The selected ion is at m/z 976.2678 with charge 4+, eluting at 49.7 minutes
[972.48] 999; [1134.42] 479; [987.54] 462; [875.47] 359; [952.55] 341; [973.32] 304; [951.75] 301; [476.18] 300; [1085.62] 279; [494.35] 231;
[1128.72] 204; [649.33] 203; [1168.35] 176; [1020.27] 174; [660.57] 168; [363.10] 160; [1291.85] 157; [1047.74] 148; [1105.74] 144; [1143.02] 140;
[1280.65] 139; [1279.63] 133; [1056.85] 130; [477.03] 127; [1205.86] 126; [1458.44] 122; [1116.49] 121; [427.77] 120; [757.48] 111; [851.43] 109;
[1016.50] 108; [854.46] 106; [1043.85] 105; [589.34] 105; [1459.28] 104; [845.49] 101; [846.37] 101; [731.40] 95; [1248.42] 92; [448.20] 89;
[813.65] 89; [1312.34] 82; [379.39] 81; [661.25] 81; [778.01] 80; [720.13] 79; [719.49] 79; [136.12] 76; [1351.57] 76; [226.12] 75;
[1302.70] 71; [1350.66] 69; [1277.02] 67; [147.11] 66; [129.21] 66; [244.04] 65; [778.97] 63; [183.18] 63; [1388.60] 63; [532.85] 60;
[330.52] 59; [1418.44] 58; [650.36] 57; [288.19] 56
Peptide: [Gln->pyro-Glu]-QNHILKQPALGHPGQRPDKEPNLAYEPQLPYIEK
Chance of being right: 90%
Elemental formula: C177H273N49O51
Monoisotopic mass: 3901.0275 Da
Mass error: +3.7 ppm
Explained intensity: 40%
Cleavages seen: 14 of 33
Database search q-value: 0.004
Protein match: Tight junction protein 1 (Tjp1, P39447)
Residues: 1015-1048
Protein's organism: Mus musculus
Observed mass: 3901.042 Da
Order not fixed by the main ion series: Q1-N2, K6-Q7, P8-L10, G11-H12, P13-L23, P27-Q28, P30-E33
Fragment assignments: y8 987.54; b24^3+ 875.47; b4 476.18; y8^2+ 494.35; y5 649.33; b3 363.10; y22^2+ 1291.85; b28^3+ 1047.74; b20-18^2+ 1105.74; y30^3+ 1143.02; y10 1279.63; b4 iso1 477.03; b26^2+ 1458.44; y9 1116.49; b23^3+ 851.43; b5 589.34; b7 845.49; a4 448.20; b24^2+ 1312.34; Y immonium 136.12; b2 226.12; b12-18 1302.70; y11 1350.66; y1 147.11; y1-18 129.21; y24^2+ 1388.60; y5 iso1 650.36

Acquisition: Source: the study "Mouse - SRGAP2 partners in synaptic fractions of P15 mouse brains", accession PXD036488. Sample origin: Mus musculus. Sample details: strain: Swiss; material: brain synaptic membrane fraction; time: postnatal day 15; extract: co-immunoprecipitation, on-bead tryptic digest. Protease used: trypsin. Instrument used: Orbitrap Fusion. Fragmentation used: HCD. Fragments were measured at unit resolution, so match them within 0.5 m/z.